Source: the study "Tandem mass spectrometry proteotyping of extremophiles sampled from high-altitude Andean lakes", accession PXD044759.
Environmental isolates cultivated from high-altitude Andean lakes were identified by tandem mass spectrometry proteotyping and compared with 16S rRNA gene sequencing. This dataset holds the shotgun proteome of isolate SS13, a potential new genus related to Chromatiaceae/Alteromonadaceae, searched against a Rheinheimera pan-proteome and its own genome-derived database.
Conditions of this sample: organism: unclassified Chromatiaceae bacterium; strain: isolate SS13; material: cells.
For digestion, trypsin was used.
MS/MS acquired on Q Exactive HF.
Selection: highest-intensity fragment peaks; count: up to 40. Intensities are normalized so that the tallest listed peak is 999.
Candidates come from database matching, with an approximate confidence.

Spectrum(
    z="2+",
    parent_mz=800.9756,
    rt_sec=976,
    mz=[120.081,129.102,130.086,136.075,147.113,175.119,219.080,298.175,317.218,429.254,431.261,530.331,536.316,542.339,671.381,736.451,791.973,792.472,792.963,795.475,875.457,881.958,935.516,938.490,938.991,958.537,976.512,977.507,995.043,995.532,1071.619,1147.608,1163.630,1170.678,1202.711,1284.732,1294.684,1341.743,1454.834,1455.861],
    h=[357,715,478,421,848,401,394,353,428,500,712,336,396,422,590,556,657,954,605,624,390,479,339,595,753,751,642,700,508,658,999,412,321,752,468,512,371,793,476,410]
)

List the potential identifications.
1. ERIPVSIYLVNGIK | 99%

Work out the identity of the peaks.
1071.619 [b9], 792.472 [precursor-H2O^2+ iso1], 147.113 [y1], 1341.743 [b12], 1170.678 [b10], 958.537 [b8], 129.102 [y1-H2O], 431.261 [y4], 791.973 [precursor-H2O^2+], 795.475 [b7], 671.381 [b12^2+], 736.451 [y13^2+], 1284.732 [b11], 130.086 [y1-NH3], 1454.834 [b13], 1202.711 [y11], 317.218 [y3], 136.075 [immonium Y], 536.316 [b9^2+], 530.331 [y5]